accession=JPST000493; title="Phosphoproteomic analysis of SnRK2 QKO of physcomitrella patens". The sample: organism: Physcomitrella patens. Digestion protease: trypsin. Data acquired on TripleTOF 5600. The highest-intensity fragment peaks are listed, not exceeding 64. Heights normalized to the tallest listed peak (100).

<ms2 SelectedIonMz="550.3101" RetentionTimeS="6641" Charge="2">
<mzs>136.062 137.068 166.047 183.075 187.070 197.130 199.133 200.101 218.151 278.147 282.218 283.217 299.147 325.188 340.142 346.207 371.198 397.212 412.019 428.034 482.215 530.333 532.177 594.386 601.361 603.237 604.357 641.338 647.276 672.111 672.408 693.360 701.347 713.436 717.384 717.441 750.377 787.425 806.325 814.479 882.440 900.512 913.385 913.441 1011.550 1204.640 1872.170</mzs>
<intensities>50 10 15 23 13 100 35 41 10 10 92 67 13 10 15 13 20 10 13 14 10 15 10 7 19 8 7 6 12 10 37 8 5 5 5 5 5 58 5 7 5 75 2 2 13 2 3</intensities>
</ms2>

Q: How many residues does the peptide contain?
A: A total of 12 residues.

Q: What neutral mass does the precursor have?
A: 1098.606 Da. Working: subtract the proton mass 1.00728 from the m/z, then multiply by 2.

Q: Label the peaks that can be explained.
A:
b2-17 183.08
b2 200.10
y2 218.15
y4 346.21
y6 530.33
y7 601.36
y8 672.41
y9 787.43
y10 900.51
y11-17 1011.55

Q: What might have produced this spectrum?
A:
* AQIDAAIAAGAK 99%

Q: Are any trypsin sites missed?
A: None present.